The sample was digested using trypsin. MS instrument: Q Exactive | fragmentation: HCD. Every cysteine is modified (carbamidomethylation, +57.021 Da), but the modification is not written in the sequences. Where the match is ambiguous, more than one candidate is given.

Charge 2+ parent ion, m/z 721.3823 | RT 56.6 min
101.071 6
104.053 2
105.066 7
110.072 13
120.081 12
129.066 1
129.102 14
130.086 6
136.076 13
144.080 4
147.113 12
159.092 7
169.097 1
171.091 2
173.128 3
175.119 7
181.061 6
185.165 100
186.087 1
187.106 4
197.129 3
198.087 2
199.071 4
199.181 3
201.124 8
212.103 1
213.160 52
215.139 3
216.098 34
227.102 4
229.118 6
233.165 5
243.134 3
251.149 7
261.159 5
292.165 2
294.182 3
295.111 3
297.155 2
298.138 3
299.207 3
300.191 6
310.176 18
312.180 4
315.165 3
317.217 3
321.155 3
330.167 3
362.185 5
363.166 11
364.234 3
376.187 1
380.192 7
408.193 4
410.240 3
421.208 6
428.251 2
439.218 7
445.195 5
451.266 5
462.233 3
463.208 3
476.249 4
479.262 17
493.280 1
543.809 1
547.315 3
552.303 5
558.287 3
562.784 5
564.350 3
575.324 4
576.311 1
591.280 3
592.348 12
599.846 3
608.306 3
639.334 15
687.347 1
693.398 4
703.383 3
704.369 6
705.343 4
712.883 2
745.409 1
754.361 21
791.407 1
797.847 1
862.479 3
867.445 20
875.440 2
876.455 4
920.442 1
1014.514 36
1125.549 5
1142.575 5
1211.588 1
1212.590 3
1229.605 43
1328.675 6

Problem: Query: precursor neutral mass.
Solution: Computed: 1440.750 Da. Method: (m/z − 1.00728) × 2.

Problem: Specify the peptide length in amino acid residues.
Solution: 12 residues.

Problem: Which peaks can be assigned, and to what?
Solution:
| m/z | ion |
|---|---|
| 147.113 | y1 |
| 310.176 | y2 |
| 439.218 | y3 |
| 552.303 | y4 |
| 639.334 | y5 |
| 754.361 | y6 |
| 867.445 | y7 |
| 1014.514 | y8 |
| 1142.575 | y9 |
| 1229.605 | y10 |
| 1328.675 | y11 |
| 213.160 | b2 |
| 300.191 | b3 |
| 428.251 | b4 |
| 575.324 | b5 |
| 129.102 | y1-18 |
| 130.086 | y1-17 |
| 292.165 | y2-18 |
| 421.208 | y3-18 |
| 1125.549 | y9-17 |
| 562.784 | y9-18^2 |
| 1211.588 | y10-18 |
| 410.240 | b4-18 |
| 558.287 | b5-17 |
| 185.165 | a2 |
| 169.097 | int(VS-18) |
| 173.128 | int(SL-28) |
| 187.106 | int(VS) |
| 198.087 | int(SQ-18) |
| 201.124 | int(SL) |
| 215.139 | int(LE-28) |
| 216.098 | int(SQ) |
| 229.118 | int(ID) |
| 233.165 | int(FI-28) |
| 243.134 | int(LE) |
| 261.159 | int(FI) |
| 297.155 | int(VSQ-18) |
| 315.165 | int(VSQ) |
| 330.167 | int(SLE) |
| 363.166 | int(SQF) |
| 376.187 | int(FID) |
| 445.195 | int(DSLE) |
| 462.233 | int(VSQF) |
| 476.249 | int(SQFI) |
| 101.071 | imm. Q |
| 120.081 | imm. F |
| 136.076 | imm. Y |

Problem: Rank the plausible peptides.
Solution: IVSQFIDSLEYK
Estimated confidence: 99%

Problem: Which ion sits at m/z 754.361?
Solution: m/z 754.361 is y6: the last 6 residues (DSLEYK), charge 1+.

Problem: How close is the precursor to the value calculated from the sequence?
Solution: The error is 0.0 ppm, given a calculated m/z of 721.3823.

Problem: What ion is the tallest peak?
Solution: Peak at m/z 185.165, assigned a2: the first 2 residues (IV), charge 1+, minus CO.